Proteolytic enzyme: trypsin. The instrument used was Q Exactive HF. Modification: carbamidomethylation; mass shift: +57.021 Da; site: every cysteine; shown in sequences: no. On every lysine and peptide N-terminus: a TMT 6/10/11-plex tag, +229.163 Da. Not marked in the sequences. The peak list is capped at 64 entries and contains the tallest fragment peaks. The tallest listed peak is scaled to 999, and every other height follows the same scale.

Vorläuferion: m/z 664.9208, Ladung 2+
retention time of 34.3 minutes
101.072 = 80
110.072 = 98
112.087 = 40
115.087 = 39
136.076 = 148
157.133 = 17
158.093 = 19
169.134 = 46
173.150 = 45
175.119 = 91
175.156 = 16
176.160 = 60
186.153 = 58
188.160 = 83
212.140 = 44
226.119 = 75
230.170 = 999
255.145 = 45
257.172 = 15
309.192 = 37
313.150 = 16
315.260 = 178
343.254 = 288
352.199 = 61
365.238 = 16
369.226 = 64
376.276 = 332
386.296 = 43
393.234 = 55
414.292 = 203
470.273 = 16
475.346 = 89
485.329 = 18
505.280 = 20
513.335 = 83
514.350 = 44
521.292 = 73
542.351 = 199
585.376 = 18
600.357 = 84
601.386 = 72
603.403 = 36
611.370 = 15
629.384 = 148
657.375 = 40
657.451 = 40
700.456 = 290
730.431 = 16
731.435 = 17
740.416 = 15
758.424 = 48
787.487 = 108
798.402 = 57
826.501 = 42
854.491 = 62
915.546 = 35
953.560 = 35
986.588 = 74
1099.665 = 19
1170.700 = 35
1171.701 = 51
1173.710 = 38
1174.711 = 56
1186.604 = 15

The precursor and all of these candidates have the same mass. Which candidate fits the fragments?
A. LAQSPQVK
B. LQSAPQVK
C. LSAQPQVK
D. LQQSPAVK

A, i.e. LAQSPQVK.

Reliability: 99%
Peak assignments: 101.07 = Imm-Q; 226.12 = internal-PQ; 230.17 = whole tag; 313.15 = internal-QSP; 315.26 = a1; 343.25 = b1; 376.28 = y1; 386.30 = a2; 414.29 = b2; 475.35 = y2; 514.35 = a3; 542.35 = b3; 601.39 = a4; 603.40 = y3; 611.37 = b4-H2O; 629.38 = b4; 700.46 = y4; 787.49 = y5; 826.50 = a6; 854.49 = b6; 915.55 = y6; 953.56 = b7; 986.59 = y7